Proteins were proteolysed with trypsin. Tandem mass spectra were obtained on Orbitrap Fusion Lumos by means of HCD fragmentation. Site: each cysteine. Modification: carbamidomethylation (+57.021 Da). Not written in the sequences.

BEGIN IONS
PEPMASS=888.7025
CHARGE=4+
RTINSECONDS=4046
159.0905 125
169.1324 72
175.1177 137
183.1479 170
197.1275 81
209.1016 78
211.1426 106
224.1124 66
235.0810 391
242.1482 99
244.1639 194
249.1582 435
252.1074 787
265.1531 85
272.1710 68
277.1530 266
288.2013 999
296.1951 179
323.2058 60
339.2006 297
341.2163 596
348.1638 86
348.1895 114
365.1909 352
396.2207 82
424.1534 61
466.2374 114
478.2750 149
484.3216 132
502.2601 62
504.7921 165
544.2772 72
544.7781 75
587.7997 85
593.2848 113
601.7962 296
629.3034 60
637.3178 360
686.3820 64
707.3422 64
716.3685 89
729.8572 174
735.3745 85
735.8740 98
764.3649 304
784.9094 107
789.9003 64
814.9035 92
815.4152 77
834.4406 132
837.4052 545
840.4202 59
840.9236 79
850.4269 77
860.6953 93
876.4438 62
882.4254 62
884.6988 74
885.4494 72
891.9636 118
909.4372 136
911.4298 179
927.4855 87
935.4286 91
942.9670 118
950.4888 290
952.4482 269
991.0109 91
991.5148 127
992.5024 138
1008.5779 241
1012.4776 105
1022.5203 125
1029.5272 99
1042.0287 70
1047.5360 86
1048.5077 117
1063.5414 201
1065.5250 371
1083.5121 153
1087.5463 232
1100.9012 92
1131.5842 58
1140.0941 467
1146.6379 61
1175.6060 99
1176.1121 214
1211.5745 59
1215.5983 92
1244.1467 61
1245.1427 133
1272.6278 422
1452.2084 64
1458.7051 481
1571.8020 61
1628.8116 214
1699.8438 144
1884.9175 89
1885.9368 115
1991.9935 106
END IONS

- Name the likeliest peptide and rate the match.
  NHLTGETQALHAPVVVNAAGIWGQHIAEYADLR
Certainty: almost certain, 99%

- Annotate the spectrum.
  {"159.0905": "immonium W", "169.1324": "int. PV-CO", "175.1177": "y1", "197.1275": "int. PV", "209.1016": "int. HA", "224.1124": "a2", "235.0810": "b2-NH3", "242.1482": "int. AGI", "252.1074": "b2", "288.2013": "y2", "296.1951": "int. PVV", "348.1638": "b3-NH3", "365.1909": "b3", "466.2374": "b4", "544.2772": "y9++", "544.7781": "y9++ M+1", "593.2848": "b11-NH3++", "601.7962": "b11++", "729.8572": "y12++", "735.3745": "b14++", "735.8740": "b14++ M+1", "784.9094": "b15++", "814.9035": "y14++", "834.4406": "b16++", "837.4052": "y7", "850.4269": "y15++", "942.9670": "y17++", "950.4888": "y8", "952.4482": "b9", "991.0109": "b20++", "991.5148": "b20++ M+1", "992.5024": "y18++", "1029.5272": "y29+++", "1042.0287": "y19++", "1048.5077": "b10-NH3", "1065.5250": "b10", "1087.5463": "y9", "1100.9012": "y31+++", "1131.5842": "b22-H2O++", "1140.0941": "y21++", "1175.6060": "y22++", "1176.1121": "y22++ M+1", "1215.5983": "y10", "1244.1467": "y23++", "1272.6278": "y11", "1458.7051": "y12", "1571.8020": "y13", "1628.8116": "y14", "1699.8438": "y15", "1884.9175": "y17", "1885.9368": "y17 M+1"}